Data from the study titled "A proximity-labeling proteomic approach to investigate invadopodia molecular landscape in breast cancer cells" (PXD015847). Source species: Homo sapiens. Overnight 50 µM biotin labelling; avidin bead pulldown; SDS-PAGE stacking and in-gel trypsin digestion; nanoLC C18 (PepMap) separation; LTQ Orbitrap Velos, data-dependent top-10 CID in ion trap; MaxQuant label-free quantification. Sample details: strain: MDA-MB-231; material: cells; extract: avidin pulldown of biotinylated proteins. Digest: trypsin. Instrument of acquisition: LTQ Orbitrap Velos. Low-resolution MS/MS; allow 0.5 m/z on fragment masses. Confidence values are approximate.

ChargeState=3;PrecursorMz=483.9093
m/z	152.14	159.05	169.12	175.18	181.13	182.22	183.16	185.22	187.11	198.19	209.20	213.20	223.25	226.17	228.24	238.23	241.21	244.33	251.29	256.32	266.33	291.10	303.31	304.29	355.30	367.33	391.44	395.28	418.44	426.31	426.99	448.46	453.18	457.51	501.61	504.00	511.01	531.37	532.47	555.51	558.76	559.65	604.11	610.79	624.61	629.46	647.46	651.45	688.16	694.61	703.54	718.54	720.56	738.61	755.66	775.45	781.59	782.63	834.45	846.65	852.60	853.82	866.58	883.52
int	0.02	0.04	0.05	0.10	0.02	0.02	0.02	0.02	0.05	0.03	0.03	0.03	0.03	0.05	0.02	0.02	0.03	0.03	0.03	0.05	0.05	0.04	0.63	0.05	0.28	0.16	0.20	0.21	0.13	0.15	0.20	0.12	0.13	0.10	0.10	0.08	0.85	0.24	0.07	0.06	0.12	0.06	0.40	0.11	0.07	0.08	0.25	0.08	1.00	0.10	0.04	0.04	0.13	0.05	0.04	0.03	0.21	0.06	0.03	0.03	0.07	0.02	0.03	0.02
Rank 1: (+57.02)-EGWAPASYIDKR 65%; alternatively E(+57.02)GWAPASYIDKR 20%; alternatively something unlisted 15%
The fragments leave the site open.
Precursor neutral mass: 1448.706 Da
Fragment matches, assuming the first:
175.18,y1
187.11,b1
244.33,b2
303.31,y2
391.44,y6²⁺
418.44,y3
426.99,y7²⁺
511.01,y9²⁺
531.37,y4
532.47,y4 isotope
604.11,y10²⁺
651.45,b6-H2O
694.61,y5
781.59,y6
782.63,y6 isotope
852.60,y7